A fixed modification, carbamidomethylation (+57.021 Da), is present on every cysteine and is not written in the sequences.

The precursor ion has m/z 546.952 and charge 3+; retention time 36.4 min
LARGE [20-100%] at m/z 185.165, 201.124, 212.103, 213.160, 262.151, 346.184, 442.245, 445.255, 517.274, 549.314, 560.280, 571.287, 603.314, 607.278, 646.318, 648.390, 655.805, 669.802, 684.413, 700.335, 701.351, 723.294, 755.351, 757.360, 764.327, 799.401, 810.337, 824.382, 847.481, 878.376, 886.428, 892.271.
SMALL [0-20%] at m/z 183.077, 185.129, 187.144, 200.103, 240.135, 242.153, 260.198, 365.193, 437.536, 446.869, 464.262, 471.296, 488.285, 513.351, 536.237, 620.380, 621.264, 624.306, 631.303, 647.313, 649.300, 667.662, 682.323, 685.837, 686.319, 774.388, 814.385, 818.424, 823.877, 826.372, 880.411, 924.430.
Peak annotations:
346.18 y_3 +NGR
445.26 y_4 +V
560.28 y_5 +D
764.33 y_7 +GM(ox)
878.38 y_8 +N
365.19 b_4
464.26 b_5 +V
648.39 b_7 +LA
700.34 y_7-CH4SO
814.39 y_8-CH4SO
Interpretation: VGHAVLAINGM(ox)DVNGR [99%]
PTMs: oxidation on M11 | Elemental formula: C68H115N23O22S | Calculated mass: 1637.8308 Da | Matched intensity: 23% | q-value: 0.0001 | Measured neutral mass: 1637.834 Da | Stretches of unproven order: V1-A4, L6-A7, G10-M11, N14-R16

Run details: Taxon: Homo sapiens. Recorded for this sample: health: colorectal cancer. Cleavage enzyme: trypsin. Run on Q Exactive, fragmented with HCD.